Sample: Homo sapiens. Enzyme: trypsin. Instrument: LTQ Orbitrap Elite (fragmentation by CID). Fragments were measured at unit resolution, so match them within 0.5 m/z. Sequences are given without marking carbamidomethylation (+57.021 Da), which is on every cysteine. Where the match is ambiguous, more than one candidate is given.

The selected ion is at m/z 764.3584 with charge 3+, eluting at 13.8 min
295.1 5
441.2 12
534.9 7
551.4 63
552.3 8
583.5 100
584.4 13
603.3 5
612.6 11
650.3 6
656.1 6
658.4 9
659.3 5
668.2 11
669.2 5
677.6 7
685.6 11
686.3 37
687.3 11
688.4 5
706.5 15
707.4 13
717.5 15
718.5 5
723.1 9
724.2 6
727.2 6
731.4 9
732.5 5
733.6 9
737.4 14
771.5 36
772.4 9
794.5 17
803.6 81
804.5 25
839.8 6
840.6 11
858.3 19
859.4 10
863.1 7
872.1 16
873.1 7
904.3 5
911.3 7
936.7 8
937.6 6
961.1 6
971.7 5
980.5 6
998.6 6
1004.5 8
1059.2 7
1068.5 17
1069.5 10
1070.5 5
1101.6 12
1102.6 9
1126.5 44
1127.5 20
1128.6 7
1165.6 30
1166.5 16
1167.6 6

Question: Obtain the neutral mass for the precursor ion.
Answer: The value is 2290.053 Da, the product of (m/z − 1.00728) and 3.

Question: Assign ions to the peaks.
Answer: 771.5 y(7)+ | 858.3 y(8)+ +S | 1068.5 y(10)+ +PI | 534.9 y(10)++ | 1165.6 y(11)+ +P | 583.5 y(11)++ | 803.6 y(16)++ | 872.1 y(17)++ +H | 936.7 y(18)++ +E | 686.3 b(7)+ | 911.3 b(10)+ +PGA | 998.6 b(11)+ +S | 1126.5 b(12)+ +K | 612.6 b(13)++ +P | 441.2 b(14)+++ +P | 794.5 y(16)-H2O++ | 668.2 b(7)-H2O+ | 603.3 b(13)-H2O++ | 706.5 y(21)+++ or b(22)+++ | 717.5 b(15)++ or y(14)-H2O++ | 669.2 b(7)-H2O+ isotope | 687.3 b(7)+ isotope | 772.4 y(7)+ isotope | 859.4 y(8)+ isotope | 1069.5 y(10)+ isotope | 1127.5 b(12)+ isotope | 1166.5 y(11)+ isotope

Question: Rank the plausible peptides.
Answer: {"SSSSAEHPGASKPPISSSSM[Oxidation]TSR": "confident, 99%"}

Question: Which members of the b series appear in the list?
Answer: b7, b10, b11, b12, b13 and b14.

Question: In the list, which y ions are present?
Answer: y7, y8, y10, y11, y16, y17 and y18.

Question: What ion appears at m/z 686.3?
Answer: The peak at m/z 686.3 belongs to b(7)+, i.e. the first 7 residues (SSSSAEH), charge 1+.

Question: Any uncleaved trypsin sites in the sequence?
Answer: No, none.